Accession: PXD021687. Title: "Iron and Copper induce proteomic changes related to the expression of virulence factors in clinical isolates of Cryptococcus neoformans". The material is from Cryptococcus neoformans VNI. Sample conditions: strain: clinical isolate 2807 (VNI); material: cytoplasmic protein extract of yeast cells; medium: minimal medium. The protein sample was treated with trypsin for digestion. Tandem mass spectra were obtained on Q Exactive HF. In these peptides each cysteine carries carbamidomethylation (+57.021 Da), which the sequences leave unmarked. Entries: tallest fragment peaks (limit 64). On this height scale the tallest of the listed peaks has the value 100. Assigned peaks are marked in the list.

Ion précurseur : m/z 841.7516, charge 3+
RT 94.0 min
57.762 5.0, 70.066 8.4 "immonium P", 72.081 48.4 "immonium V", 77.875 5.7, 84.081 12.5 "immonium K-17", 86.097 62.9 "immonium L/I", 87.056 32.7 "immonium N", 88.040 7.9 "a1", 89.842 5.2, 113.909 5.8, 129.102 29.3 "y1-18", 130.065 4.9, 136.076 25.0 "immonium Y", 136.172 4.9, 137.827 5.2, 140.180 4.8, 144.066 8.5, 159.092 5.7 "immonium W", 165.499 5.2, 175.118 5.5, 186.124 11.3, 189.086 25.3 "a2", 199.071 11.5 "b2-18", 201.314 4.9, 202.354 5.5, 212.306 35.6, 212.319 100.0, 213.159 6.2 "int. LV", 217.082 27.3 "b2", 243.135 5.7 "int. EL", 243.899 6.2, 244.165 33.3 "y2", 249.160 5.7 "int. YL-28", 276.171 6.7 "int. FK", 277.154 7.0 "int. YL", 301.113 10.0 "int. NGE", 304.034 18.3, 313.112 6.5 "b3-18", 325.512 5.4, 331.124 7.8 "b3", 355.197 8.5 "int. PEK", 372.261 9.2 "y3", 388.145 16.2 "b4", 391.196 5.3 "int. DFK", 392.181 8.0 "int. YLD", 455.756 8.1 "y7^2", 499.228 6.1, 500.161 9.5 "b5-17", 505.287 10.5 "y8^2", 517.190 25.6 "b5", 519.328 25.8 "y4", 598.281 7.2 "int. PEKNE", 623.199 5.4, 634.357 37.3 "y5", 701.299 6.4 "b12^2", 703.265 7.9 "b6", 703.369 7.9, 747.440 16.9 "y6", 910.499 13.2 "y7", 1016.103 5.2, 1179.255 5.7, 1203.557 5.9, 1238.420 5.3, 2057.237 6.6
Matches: {"DTNGEWTPEKNELVYLDFKPK": "99%"}
Modifications: none
Theoretical neutral mass: 2522.2329 Da
Precursor error: +0.0 ppm
Matched intensity: 67%
Backbone bonds with an ion: 13 of 20
Protein: CND01770-like protein (CNAG_01047, J9VTQ3)
Protein positions: 88-108